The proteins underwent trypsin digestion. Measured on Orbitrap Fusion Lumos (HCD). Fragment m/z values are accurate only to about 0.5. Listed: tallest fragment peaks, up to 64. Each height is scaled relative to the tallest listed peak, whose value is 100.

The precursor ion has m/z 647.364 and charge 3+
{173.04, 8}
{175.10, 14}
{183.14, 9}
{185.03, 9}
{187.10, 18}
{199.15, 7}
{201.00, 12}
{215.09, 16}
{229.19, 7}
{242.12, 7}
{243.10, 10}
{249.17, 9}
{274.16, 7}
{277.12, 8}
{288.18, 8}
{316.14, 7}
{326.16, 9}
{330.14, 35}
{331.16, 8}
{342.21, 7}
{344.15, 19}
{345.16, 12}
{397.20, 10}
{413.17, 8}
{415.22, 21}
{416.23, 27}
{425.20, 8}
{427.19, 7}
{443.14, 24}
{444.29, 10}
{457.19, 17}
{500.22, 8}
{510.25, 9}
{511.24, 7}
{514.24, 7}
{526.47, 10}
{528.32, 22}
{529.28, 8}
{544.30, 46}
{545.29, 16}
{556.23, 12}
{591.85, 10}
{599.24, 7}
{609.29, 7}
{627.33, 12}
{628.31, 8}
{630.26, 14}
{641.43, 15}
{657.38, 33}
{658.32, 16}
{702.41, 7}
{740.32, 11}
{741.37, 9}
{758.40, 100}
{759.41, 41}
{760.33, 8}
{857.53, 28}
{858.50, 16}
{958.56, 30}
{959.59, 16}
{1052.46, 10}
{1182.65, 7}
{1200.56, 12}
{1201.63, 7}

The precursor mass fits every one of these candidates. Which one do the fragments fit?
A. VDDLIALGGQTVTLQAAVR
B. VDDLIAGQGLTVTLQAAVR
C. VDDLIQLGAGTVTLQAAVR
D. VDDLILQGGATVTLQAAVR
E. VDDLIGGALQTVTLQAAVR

Answer: A
Matched b and y ions stand at 18 for A, 16 for B, 15 for C, 15 for D and 16 for E.

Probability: 99%
Identified fragments:
mz,ion
758.40,y7
544.30,y5
759.41,y7 iso1
330.14,b3
657.38,y6
958.56,y9
857.53,y8
416.23,y4
443.14,b4
528.32,a5
415.22,a4
187.10,a2
545.29,y5 iso1
959.59,y9 iso1
858.50,y8 iso1
658.32,y6 iso1
215.09,b2
641.43,precursor-H2O 3+
175.10,y1
556.23,b5
1200.56,y12
627.33,b6
345.16,y3
740.32,b7
444.29,b4 iso1
591.85,b12 2+ or y12-H2O 2+
425.20,b4-H2O
599.24,a6
274.16,y2
1201.63,y12 iso1
1182.65,b12
609.29,b6-H2O